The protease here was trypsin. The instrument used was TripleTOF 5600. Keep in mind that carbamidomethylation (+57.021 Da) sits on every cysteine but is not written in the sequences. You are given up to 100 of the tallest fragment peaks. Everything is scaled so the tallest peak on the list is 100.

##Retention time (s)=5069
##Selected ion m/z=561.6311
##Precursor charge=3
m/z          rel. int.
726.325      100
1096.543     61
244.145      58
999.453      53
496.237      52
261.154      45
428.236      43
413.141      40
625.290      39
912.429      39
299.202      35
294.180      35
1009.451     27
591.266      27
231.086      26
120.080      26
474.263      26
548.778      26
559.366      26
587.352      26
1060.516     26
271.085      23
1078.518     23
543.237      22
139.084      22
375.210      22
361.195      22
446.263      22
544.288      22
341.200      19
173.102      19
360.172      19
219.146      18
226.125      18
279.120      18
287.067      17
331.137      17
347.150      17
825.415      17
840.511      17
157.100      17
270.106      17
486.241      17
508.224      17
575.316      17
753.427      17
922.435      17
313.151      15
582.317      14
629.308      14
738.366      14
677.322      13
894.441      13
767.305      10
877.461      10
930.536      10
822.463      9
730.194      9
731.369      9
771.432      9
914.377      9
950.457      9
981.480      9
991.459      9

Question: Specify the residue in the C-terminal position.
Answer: Lysine, symbol K.

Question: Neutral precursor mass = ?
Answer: 1681.871 Da, where the mass equals 3 times (m/z − 1.00728).

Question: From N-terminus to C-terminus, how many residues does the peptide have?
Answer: Residues: 16.

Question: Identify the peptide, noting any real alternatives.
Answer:
1. IFVGGLPSSVTESDFK 99%

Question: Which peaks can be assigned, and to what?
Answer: [(120.080, "imm F"), (261.154, "b2"), (294.180, "y2"), (313.151, "y5^2"), (474.263, "b5"), (496.237, "y4"), (587.352, "b6"), (625.290, "y5"), (726.325, "y6"), (753.427, "b8-H2O"), (771.432, "b8"), (825.415, "y7"), (912.429, "y8"), (999.453, "y9"), (1078.518, "y10-H2O")]

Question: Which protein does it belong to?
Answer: RRM domain-containing protein (C24_LOCUS11950, A0A5S9XA36), residues 110 to 125; it is shared, with other genes numbering 2.